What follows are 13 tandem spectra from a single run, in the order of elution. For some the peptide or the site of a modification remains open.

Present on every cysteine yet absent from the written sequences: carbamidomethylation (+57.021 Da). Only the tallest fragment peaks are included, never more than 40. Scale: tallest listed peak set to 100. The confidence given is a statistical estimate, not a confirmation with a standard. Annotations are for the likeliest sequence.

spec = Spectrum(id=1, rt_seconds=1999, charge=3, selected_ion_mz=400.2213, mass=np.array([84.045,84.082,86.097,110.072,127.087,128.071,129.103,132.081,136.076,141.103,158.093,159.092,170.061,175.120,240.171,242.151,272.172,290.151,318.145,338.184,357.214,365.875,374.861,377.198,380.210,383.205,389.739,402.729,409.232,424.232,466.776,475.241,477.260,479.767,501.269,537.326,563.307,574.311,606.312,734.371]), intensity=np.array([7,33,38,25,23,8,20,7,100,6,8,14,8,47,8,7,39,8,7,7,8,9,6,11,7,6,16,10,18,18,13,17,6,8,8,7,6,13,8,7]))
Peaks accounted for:
136.08 → imm Y
175.12 → y1
84.08 → imm K-NH3
110.07 → imm H
574.31 → y4
158.09 → y1-NH3
338.18 → y2
84.05 → imm E-H2O
383.21 → int(EPR)
Proposed sequence: KNEPRHVYR
Match confidence: low
Alternatives: none

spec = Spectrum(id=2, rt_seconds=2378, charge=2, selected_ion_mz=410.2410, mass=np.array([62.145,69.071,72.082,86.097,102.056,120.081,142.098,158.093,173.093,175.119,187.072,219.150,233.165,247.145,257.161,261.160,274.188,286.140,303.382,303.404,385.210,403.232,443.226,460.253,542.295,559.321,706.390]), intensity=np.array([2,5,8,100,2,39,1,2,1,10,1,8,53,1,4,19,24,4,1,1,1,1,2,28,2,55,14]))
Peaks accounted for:
86.10 → imm L/I
559.32 → y5
233.17 → a2
120.08 → imm F
460.25 → y4
274.19 → y2
261.16 → b2
706.39 → y6
175.12 → y1
72.08 → imm V
219.15 → int(FV-CO)
257.16 → y2-NH3
286.14 → int(VGE)
443.23 → y4-NH3
102.06 → imm E
542.30 → y5-NH3
158.09 → y1-NH3
247.15 → int(FV)
403.23 → y3
385.21 → int(VGEV)
187.07 → int(GE)
Proposed sequence: IFVGEVR
Match confidence: high
Alternatives: none
Error: +2.9 ppm

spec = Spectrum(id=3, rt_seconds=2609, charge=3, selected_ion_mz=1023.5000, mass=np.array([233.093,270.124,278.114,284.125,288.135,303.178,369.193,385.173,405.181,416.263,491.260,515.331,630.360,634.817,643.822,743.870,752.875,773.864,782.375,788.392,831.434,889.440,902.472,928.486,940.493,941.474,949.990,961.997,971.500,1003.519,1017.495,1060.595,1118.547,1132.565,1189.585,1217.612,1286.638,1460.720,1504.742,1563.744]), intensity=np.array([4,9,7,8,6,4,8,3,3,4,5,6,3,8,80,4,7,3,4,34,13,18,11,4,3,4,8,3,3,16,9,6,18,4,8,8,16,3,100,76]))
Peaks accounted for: none
Proposed sequence: unassigned

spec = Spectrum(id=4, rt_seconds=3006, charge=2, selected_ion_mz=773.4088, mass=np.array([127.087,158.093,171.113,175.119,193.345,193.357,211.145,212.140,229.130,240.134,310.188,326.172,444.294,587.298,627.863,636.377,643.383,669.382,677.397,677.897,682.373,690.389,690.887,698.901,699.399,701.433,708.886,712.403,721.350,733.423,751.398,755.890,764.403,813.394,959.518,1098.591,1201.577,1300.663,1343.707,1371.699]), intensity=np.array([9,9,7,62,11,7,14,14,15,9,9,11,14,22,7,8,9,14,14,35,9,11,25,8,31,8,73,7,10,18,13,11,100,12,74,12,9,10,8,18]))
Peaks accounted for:
764.40 → prec-H2O++
959.52 → y9
708.89 → y13++
175.12 → y1
587.30 → b5
733.42 → y7
1371.70 → b13
229.13 → y2-NH3
813.39 → b7
1098.59 → y10-NH3
1300.66 → b12
158.09 → y1-NH3
1343.71 → a13
171.11 → int(GL)
Proposed sequence: EMGLRPELTSSVAR
Match confidence: fairly high
Alternatives: none
Error: +3.2 ppm
Species: Methanococcus maripaludis

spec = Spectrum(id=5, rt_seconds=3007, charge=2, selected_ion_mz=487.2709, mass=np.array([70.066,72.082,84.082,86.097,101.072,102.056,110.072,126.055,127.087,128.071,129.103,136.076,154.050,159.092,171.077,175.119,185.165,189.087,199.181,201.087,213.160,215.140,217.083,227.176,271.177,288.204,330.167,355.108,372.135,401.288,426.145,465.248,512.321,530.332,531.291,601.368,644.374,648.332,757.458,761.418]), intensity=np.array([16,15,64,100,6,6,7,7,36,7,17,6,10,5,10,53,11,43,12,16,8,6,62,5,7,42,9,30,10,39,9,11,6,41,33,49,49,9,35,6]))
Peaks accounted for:
86.10 → imm L/I
217.08 → b2
175.12 → y1
644.37 → y5
189.09 → a2
288.20 → y2
757.46 → y6
531.29 → y4
199.18 → int(IL-CO)
330.17 → b3
271.18 → y2-NH3
102.06 → imm E
227.18 → int(IL)
Proposed sequence: SEILNELR
Match confidence: medium
Alternatives: none

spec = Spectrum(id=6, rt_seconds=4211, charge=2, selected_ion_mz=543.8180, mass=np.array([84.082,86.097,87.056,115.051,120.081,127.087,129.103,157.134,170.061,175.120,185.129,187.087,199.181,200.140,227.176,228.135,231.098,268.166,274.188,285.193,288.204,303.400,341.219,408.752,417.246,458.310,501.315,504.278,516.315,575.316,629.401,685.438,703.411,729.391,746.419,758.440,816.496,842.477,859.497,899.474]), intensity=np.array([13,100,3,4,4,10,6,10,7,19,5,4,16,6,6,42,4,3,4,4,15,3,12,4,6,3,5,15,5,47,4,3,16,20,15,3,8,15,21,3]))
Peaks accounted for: none
Proposed sequence: unassigned

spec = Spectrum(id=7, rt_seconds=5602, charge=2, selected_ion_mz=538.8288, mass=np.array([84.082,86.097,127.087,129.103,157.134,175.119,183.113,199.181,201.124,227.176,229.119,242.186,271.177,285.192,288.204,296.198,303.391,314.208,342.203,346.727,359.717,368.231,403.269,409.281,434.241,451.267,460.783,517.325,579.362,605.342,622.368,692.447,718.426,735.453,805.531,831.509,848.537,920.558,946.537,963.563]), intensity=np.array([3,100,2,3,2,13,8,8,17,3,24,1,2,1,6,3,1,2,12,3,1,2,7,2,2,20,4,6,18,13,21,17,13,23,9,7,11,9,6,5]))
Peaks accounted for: none
Proposed sequence: no peptide assigned

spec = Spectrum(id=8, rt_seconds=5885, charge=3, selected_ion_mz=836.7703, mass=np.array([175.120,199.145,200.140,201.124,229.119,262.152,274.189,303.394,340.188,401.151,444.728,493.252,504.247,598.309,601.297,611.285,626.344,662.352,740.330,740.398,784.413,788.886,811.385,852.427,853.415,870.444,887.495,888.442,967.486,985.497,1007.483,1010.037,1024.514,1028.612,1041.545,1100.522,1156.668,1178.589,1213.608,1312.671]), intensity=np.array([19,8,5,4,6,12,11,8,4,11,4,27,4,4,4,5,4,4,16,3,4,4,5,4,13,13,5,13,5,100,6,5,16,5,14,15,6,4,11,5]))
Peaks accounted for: none
Proposed sequence: no confident match

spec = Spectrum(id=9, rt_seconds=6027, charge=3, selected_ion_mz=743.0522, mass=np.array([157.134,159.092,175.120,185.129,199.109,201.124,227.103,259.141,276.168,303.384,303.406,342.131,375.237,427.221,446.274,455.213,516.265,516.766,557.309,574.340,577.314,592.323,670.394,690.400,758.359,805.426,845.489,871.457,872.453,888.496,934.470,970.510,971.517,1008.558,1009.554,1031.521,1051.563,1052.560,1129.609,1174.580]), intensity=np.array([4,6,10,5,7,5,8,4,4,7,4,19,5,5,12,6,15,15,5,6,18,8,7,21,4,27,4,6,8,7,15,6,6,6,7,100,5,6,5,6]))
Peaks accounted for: none
Proposed sequence: no reliable match

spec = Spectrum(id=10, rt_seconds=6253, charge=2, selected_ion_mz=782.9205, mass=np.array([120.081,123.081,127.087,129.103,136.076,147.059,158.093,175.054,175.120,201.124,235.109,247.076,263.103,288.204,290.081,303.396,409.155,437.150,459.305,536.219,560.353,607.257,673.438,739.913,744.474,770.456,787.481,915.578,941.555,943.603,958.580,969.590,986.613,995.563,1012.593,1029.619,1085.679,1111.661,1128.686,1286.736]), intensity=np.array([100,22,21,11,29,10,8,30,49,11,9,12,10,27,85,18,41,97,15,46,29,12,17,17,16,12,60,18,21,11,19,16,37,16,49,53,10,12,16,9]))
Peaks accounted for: none
Proposed sequence: unassigned

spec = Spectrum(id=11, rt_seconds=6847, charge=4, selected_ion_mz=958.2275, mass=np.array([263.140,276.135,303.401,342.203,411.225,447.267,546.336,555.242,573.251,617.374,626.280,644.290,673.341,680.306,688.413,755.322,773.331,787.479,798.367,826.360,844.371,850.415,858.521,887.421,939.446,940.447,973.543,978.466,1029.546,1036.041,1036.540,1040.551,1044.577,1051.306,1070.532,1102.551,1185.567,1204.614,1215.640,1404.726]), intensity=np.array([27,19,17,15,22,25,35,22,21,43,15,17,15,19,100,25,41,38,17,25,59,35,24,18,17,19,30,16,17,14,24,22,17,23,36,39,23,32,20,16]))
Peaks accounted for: none
Proposed sequence: no confident match

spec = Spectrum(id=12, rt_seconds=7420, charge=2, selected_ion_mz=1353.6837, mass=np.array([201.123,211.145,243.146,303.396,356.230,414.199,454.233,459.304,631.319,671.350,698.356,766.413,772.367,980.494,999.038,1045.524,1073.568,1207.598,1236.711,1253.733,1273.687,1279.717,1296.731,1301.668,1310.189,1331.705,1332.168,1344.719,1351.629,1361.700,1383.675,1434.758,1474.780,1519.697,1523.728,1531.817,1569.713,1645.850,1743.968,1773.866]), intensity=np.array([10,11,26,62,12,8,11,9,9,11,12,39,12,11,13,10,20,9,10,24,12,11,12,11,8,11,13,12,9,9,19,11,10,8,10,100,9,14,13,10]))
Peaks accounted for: none
Proposed sequence: no confident match

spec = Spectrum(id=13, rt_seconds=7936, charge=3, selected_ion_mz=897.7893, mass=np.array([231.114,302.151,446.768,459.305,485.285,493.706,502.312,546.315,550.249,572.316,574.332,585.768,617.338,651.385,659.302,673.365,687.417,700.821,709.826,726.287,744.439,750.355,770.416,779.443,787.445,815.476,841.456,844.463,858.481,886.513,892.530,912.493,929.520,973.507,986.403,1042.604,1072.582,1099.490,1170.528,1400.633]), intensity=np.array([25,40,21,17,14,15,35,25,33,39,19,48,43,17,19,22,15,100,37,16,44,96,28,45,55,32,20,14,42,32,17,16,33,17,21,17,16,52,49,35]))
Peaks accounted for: none
Proposed sequence: none found

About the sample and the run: The origin of the sample is Methanococcus maripaludis. Cell pellets lysed in urea/thiourea, reduced with DTT, alkylated with iodoacetamide, trypsin digested, ZipTip C18 desalted; nanoLC on Acclaim PepMap C18 with label-free DDA on a Q Exactive HF via NanoMate. Protein cleavage by trypsin. MS/MS fragmentation: HCD.